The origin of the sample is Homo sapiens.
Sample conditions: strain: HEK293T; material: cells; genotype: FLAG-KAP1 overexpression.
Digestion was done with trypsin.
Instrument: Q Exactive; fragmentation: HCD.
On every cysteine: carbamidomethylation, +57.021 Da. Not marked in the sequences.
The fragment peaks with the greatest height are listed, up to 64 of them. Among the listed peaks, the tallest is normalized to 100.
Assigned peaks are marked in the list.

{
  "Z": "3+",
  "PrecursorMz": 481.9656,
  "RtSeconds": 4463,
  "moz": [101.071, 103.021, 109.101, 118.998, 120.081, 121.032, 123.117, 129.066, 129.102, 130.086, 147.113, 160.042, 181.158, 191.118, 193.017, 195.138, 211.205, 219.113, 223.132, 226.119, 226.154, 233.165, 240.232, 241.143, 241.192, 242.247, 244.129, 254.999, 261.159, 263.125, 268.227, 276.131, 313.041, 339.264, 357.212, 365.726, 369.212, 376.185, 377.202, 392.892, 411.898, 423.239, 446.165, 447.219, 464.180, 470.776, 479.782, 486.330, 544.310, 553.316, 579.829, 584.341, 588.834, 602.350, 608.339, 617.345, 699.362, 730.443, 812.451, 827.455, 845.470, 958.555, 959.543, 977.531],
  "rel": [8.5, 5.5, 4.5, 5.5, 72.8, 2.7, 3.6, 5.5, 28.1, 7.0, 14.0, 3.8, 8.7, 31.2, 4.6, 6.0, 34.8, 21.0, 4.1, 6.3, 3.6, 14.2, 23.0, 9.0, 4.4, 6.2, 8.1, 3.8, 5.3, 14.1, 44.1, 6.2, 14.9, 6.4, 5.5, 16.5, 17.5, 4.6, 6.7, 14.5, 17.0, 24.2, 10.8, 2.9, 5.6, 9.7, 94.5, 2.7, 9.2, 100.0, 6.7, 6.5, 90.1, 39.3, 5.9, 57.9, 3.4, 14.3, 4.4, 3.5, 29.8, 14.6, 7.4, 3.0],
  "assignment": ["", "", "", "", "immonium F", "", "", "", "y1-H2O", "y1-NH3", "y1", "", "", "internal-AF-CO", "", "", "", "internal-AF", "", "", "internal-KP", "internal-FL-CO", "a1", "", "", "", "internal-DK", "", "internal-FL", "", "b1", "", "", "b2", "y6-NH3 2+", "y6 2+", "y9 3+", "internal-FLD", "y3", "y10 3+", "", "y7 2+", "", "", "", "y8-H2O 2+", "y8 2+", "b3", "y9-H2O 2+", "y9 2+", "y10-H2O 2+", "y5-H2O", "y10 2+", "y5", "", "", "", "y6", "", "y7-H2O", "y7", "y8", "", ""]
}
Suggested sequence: [+210.1984]-GAFLDKPKTEK (90%)
Modifications: myristoylation on the N-terminus | Protein match: Protein phosphatase 1B (PPM1B, O75688) | Neutral mass: 1442.875 Da | Order taken from the database: P7-K8, T9-E10